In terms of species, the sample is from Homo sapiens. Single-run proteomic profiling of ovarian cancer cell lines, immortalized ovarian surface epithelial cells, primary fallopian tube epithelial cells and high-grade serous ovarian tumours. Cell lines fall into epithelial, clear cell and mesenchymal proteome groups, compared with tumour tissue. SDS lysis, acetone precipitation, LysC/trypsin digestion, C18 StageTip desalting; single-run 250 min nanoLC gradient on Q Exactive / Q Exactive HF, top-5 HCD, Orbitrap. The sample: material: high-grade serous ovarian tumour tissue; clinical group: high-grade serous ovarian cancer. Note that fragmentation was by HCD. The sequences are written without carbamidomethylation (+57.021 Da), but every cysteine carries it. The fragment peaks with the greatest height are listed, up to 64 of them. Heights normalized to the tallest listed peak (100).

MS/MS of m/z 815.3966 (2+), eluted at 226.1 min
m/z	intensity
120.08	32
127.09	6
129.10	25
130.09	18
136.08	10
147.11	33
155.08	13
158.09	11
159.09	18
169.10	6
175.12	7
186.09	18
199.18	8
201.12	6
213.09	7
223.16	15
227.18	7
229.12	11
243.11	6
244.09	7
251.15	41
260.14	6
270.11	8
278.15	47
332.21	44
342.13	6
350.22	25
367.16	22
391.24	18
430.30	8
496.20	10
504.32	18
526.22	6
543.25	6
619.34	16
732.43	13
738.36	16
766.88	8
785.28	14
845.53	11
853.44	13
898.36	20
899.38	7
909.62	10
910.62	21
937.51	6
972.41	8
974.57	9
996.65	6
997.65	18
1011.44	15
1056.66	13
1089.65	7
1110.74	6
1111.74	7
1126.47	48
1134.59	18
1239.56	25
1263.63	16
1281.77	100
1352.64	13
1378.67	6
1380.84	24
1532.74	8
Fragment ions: a(2) at 127.09 | y(1)-H2O at 129.10 | y(1)-NH3 at 130.09 | y(1) at 147.11 | b(2) at 155.08 | internal IL-CO at 199.18 | internal LD-CO at 201.12 | internal PD at 213.09 | internal IL at 227.18 | internal LD at 229.12 | y(2)-H2O at 260.14 | internal GPD at 270.11 | y(2) at 278.15 | internal PDE at 342.13 | b(4) at 367.16 | y(3) at 391.24 | b(5) at 496.20 | y(4) at 504.32 | y(5) at 619.34 | y(6) at 732.43 | y(12)²⁺ at 738.36 | y(13)²⁺ at 766.88 | b(7) at 785.28 | b(8) at 898.36 | y(8) at 974.57 | b(9) at 1011.44 | b(10) at 1126.47 | y(9) at 1134.59 | b(11) at 1239.56 | y(10) at 1263.63 | b(12) at 1352.64 | y(13) at 1532.74
Sequences that fit:
1) PGPDECEILDIIMK (prob. 0.99)
Calculated mass: 1628.7790 Da
Share of listed intensity explained: 49%
From protein: Collagen alpha-1(VI) chain (COL6A1, P12109)
Species: Homo sapiens
Measured neutral mass: 1628.779 Da
Stretches of unproven order: P3-D4